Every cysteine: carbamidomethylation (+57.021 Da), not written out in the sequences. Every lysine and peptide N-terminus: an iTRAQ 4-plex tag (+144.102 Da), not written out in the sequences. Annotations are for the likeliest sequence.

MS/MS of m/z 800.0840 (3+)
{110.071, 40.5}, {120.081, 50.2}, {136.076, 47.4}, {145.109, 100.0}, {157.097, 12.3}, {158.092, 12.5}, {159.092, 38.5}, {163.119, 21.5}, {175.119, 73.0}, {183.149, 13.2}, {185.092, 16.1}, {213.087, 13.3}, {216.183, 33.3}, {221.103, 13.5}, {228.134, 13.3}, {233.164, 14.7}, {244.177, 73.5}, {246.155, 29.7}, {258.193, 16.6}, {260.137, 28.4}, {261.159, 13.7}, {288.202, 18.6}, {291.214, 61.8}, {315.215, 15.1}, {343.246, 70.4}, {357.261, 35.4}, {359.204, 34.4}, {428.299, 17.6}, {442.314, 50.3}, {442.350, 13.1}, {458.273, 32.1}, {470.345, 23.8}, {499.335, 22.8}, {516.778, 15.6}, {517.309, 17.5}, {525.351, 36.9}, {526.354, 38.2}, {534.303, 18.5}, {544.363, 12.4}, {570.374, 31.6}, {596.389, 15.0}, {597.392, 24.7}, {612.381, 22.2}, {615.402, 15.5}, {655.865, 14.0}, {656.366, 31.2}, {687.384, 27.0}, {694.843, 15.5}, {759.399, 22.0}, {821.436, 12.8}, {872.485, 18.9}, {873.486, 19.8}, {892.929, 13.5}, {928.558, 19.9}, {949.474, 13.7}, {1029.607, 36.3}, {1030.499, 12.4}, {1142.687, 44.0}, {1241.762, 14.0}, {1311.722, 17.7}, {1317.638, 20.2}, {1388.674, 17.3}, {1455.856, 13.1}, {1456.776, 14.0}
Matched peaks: none
Top hit: unidentified

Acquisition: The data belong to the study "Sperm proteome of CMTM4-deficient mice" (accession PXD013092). The sample analysed here came from Mus musculus. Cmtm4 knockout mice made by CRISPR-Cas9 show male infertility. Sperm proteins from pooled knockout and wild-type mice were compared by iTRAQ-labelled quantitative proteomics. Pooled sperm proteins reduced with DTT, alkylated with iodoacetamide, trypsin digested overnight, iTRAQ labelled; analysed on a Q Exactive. Conditions of this sample: material: sperm; itraq mix: Cmtm4 knockout and wild type. Proteolysis was carried out with trypsin. Mass spectrometer used: Q Exactive.